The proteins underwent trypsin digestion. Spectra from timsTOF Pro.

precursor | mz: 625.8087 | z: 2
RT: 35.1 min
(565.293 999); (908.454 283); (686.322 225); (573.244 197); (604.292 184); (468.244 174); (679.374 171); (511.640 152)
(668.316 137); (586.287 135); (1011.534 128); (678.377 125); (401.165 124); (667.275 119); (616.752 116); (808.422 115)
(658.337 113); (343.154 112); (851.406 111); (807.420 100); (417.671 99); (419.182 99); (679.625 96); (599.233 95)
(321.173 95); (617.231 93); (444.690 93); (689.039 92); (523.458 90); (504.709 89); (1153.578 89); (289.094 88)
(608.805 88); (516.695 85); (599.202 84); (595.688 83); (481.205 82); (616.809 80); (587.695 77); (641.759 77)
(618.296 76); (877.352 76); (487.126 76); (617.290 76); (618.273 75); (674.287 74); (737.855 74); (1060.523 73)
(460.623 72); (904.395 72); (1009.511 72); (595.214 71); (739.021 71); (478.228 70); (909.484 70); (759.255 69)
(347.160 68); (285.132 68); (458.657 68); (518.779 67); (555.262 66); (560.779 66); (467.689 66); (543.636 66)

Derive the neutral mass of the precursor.
Computed: 1249.603 Da. Method: (m/z − 1.00728) × 2.

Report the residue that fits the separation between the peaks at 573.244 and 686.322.
A gap of 113.078 fits leucine or isoleucine (L/I), residue mass 113.084.

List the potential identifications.
PGSTTEIPFSSK [0.99]

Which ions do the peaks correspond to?
565.293: y5
908.454: y8
686.322: b7
573.244: b6
468.244: y4
668.316: b7-H2O
678.377: y6
658.337: a7
343.154: b4
807.420: y7
321.173: y3
1153.578: y11
616.809: parent-H2O^2
617.290: parent-NH3^2
1009.511: y9

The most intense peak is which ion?
At m/z 565.293 the ion is y5, which denotes the last 5 residues (PFSSK), charge 1+.